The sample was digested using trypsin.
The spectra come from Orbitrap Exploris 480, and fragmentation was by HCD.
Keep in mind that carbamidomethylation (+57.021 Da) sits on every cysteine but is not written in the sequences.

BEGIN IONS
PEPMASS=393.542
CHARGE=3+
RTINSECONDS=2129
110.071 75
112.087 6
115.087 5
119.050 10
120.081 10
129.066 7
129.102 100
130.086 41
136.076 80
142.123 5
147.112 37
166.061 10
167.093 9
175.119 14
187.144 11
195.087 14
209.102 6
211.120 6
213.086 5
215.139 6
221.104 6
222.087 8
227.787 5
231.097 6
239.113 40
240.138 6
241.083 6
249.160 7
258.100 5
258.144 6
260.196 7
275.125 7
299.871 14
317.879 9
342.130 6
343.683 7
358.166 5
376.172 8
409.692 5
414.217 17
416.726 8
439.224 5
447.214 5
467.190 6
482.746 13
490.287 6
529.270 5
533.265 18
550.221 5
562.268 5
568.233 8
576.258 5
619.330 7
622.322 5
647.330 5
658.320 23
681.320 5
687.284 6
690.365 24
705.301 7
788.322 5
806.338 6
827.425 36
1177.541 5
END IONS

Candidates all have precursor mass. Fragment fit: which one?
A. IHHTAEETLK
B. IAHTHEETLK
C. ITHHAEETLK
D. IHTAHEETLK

Best fit: C
Counting the matched b and y ions gives 7 for A, 6 for B, 11 for C and 8 for D.

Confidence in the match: 0.99
Ion assignments: y1+ (147.112); y2+ (260.196); y4+ (490.287); y5+ (619.330); y6+ (690.365); y7+ (827.425); y7++ (414.217); y8++ (482.746); y9++ (533.265); b2+ (215.139); b7++ (409.692); y1-H2O+ (129.102); y1-NH3+ (130.086); a2+ (187.144); int. THH (376.172); int. HAEE (467.190); Imm-H (110.071)